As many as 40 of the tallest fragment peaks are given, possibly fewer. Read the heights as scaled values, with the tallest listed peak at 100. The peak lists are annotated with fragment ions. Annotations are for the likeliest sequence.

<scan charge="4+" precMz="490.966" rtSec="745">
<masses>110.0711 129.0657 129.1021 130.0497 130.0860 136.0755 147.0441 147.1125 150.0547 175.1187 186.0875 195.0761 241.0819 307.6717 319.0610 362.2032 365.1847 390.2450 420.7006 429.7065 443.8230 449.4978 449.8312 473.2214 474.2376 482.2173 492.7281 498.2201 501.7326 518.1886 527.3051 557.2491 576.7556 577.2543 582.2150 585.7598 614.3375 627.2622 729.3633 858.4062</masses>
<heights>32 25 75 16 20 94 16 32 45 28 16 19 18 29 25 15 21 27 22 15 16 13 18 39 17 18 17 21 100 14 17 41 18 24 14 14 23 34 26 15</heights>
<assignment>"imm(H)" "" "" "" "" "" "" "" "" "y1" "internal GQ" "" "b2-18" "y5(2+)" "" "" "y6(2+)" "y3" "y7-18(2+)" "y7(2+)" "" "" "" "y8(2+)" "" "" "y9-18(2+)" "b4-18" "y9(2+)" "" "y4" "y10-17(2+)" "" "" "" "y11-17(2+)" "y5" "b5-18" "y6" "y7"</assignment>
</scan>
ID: EEKEEEGQGSEDSHSKR [99%]
Formula: C76H121N25O36
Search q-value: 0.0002
Species: Glycine max
Measured neutral mass: 1959.835 Da

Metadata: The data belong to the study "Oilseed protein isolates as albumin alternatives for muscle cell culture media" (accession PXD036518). Recorded for this sample: organism: Glycine max; material: soybean protein isolate; extract: alkaline extraction, acid precipitation, soluble at pH 7.2, ultrafiltration 3 kDa. Enzyme used for proteolysis: trypsin. Fragmentation by HCD; spectra measured on Orbitrap Exploris 480.